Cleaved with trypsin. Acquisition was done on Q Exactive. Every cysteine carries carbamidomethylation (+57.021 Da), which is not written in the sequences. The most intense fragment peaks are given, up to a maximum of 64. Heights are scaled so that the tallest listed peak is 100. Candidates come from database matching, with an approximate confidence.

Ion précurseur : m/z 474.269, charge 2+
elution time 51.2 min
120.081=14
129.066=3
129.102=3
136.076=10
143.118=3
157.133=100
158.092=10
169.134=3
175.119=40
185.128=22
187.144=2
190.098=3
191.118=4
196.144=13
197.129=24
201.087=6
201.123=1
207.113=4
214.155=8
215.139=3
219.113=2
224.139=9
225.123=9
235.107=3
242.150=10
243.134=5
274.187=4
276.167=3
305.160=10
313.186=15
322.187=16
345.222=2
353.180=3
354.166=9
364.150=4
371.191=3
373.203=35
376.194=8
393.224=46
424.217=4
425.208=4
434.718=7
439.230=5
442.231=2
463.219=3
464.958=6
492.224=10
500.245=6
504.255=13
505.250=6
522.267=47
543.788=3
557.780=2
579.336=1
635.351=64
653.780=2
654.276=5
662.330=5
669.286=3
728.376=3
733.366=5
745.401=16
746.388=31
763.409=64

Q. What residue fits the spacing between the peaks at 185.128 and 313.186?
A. Subtraction gives 128.058, which matches the residue mass of glutamine (Q) (128.059).

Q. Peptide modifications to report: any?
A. No, there is none to report.

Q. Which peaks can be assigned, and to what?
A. y(1) +R 175.119 | y(2) +F 322.187 | y(3) +A 393.224 | y(4) +E 522.267 | y(5) +L 635.351 | y(6) +Q 763.409 | b(2) +AI 185.128 | b(3) +Q 313.186 | y(1)-NH3 158.092 | y(2)-NH3 305.160 | y(3)-NH3 376.194 | y(4)-H2O 504.255 | y(6)-H2O 745.401 | y(6)-NH3 746.388 | y(6)-H2O^2 373.203 | a(2) 157.133 | int AF-CO 191.118 | int EA 201.087 | int IQ-CO 214.155 | int LE-CO 215.139 | int AF 219.113 | int LE-H2O 225.123 | int IQ 242.150 | int LE 243.134 | int QLE-H2O 353.180 | int QLE 371.191 | int QLEA 442.231 | imm F 120.081 | y(4)-H2O+i 505.250

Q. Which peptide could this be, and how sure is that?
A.
#1 AIQLEAFR (confident)